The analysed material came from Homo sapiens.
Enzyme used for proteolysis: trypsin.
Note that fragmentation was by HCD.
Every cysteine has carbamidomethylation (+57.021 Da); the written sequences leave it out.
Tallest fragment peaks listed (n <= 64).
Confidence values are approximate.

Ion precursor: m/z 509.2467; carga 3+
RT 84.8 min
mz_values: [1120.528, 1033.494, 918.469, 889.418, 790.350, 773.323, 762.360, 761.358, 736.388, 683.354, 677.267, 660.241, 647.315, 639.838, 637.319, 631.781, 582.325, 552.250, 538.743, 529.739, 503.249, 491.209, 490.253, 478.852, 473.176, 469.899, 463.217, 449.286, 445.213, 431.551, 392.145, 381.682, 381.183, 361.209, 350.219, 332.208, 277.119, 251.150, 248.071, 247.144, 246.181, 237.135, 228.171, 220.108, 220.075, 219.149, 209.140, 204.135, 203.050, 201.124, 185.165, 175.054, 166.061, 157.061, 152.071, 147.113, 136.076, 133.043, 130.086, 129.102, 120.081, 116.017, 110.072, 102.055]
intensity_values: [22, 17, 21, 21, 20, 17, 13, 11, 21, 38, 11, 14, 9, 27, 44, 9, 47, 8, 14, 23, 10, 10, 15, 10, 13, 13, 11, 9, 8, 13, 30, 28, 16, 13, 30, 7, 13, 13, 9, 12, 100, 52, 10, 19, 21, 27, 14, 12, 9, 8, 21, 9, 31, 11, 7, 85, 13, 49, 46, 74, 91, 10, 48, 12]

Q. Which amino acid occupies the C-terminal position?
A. K = lysine.

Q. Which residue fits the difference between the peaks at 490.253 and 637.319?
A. They sit 147.066 apart, and that matches phenylalanine (F) (residue mass 147.068).

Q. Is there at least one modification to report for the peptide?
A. The answer is no.

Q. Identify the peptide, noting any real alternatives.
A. CSDTRGIVFEDVK
How sure: 0.99
Could also be: none

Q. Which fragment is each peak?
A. 147.113 y1 | 246.181 y2 | 361.209 y3 | 490.253 y4 | 637.319 y5 | 736.388 y6 | 582.325 y10 2+ | 639.838 y11 2+ | 683.354 y12 2+ | 248.071 b2 | 677.267 b6 | 790.350 b7 | 889.418 b8 | 445.213 b8 2+ | 129.102 y1-H2O | 130.086 y1-NH3 | 228.171 y2-H2O | 660.241 b6-NH3 | 773.323 b7-NH3 | 631.781 b11-H2O 2+ | 133.043 a1 | 220.075 a2 | 762.360 a7 | 503.249 p-H2O 3+ | 219.149 int. VF-CO | 247.144 int. VF | 277.119 int. FE | 392.145 int. FED | 102.055 E immonium | 120.081 F immonium